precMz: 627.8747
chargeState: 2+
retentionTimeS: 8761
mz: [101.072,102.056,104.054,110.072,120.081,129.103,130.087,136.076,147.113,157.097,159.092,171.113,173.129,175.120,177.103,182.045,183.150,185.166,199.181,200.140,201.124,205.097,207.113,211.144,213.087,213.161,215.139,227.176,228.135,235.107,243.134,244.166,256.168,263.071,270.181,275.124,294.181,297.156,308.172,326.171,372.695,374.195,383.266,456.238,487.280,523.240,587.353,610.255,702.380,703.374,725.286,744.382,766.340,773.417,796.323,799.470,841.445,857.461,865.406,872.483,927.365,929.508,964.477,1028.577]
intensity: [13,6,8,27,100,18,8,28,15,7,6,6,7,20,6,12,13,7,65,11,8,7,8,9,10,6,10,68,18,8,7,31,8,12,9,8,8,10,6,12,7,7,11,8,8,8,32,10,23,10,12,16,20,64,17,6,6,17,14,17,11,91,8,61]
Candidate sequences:
1) LLVGVADGELLR | 0.99
Elemental formula: C56H99N15O17 | Mass error: +0.4 ppm | Bond coverage: 7 of 11 | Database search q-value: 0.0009 | Protein match: Bifunctional coenzyme A synthase (A0A8V0ZIN8) | Position in protein: 185-196 | Taxon: Gallus gallus | Stretches of unproven order: G8-L11
Fragment assignments: 102.06 [immonium E], 175.12 [y1], 199.18 [a2], 227.18 [b2], 228.14 [internal-GVA], 256.17 [internal-VGV], 270.18 [internal-LVG], 383.27 [b4], 587.35 [y5], 702.38 [y6], 773.42 [y7], 872.48 [y8], 929.51 [y9], 1028.58 [y10]
Another precursor seems to contribute: HHVIQELPLDNTFVVGC(+57.02)DSLSK [z=4] - 147.11 [y1], 275.12 [b2], 374.20 [b3], 487.28 [b4], 744.38 [b6], 766.34 [y7], 857.46 [b7], 865.41 [y8], 964.48 [y9]

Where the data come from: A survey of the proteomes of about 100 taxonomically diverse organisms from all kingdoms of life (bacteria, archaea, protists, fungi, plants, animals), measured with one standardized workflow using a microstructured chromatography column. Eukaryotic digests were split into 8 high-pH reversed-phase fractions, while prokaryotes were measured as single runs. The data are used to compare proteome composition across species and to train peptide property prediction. Sample conditions: organism: Gallus gallus; fraction: high-pH fraction 7. Proteolytic enzyme: trypsin. Mass spectrometer: Q Exactive. Fragmentation method: HCD.